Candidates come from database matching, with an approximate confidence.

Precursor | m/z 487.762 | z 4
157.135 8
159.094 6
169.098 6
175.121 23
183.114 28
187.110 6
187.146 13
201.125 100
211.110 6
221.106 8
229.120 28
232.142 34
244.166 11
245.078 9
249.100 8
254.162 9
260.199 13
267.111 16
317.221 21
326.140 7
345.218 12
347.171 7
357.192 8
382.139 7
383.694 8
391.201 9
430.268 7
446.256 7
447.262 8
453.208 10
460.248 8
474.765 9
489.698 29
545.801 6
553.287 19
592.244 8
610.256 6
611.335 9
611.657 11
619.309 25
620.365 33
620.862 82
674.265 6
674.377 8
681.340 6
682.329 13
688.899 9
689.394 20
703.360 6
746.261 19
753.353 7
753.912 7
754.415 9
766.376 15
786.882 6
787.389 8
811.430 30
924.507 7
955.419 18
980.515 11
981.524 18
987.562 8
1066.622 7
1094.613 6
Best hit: VEVDEHPRPQTTLEGLK, probability 90%
Formula: C84H138N24O29 | Calculated monoisotopic mass: 1947.0062 Da | Explained intensity: 24% | Protein match: Putative acetyl transferase (Bmat1, C6L8Q2) | Position in protein: 219-235 | Protein's organism: Bombyx mori | Precursor neutral mass: 1947.019 Da
Peaks accounted for: 201.125 (a2), 211.110 (b2-H2O), 229.120 (b2), 260.199 (y2), 317.221 (y3), 382.139 (int DEH), 446.256 (y4), 620.365 (y11^2), 688.899 (y12^2)

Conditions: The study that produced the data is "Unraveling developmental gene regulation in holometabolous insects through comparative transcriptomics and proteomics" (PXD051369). The sample is from Bombyx mori. Recorded for this sample: material: whole animal; time: egg, freshly laid (white); stage: egg. Peptides were produced with trypsin as the protease. MS/MS on Orbitrap Exploris 480, fragmentation by HCD.